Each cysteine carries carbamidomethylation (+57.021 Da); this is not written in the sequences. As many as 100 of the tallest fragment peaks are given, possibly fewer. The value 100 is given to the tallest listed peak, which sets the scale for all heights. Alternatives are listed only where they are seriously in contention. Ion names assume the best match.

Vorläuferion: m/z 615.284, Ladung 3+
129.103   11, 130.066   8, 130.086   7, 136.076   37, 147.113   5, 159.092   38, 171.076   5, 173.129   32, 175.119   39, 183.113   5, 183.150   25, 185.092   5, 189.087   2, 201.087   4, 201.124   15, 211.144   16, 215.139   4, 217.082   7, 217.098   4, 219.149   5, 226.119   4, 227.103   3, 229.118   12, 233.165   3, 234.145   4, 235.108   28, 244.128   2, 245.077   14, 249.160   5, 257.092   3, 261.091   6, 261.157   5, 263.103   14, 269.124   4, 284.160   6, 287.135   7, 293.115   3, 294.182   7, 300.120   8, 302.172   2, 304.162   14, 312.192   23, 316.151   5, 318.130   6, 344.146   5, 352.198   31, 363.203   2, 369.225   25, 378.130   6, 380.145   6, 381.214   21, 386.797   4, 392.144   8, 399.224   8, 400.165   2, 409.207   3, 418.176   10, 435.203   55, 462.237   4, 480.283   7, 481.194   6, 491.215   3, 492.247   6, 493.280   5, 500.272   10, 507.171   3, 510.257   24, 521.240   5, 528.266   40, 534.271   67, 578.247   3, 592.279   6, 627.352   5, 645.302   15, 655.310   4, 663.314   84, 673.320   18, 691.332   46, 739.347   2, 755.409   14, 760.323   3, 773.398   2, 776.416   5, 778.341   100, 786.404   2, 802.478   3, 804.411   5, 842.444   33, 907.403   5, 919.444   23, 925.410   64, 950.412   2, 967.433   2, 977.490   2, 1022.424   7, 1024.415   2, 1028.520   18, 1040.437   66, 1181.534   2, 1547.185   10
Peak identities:
136.076: Imm-Y
171.076: internal-TS-H2O
175.119: y1
183.150: a2
189.087: internal-TS
201.124: internal-LD-CO
211.144: b2
215.139: internal-IT
217.082: internal-SE
229.118: internal-LD
235.108: internal-DF-CO
245.077: internal-DE
261.091: internal-ME
263.103: internal-DF
284.160: internal-ITS-H2O
287.135: y2-NH3
293.115: internal-EY
294.182: b3-H2O
300.120: internal-TSE-H2O
302.172: internal-ITS
304.162: y2
312.192: b3
318.130: internal-TSE
344.146: internal-DEV
378.130: internal-DFD
380.145: internal-SEY
381.214: b4-H2O
392.144: internal-FDE
399.224: b4
418.176: y3-NH3
435.203: y3
481.194: internal-TSEY
491.215: internal-LDFD
500.272: a5
507.171: internal-DFDE
510.257: b5-H2O
528.266: b5
534.271: y4
645.302: y5-H2O
663.314: y5
673.320: b6-H2O
691.332: b6
760.323: y6-H2O
776.416: a7
778.341: y6
786.404: b7-H2O
804.411: b7
907.403: y7-H2O
919.444: b8
925.410: y7
1022.424: y8-H2O
1040.437: y8
1181.534: b10
Candidate: PITSEYLDFDEVMER (confidence 0.99)
Molecular formula: C81H122N18O29S; Theoretical neutral mass: 1842.8346 Da; Matched intensity: 74%; Protein match: Formate acetyltransferase (pflB, A0AAE6IX37); Protein positions: 455-469; Measured neutral mass: 1842.830 Da

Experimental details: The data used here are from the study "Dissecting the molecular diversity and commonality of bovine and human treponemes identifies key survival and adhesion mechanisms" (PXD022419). The proteins underwent trypsin digestion. The instrument was Q Exactive.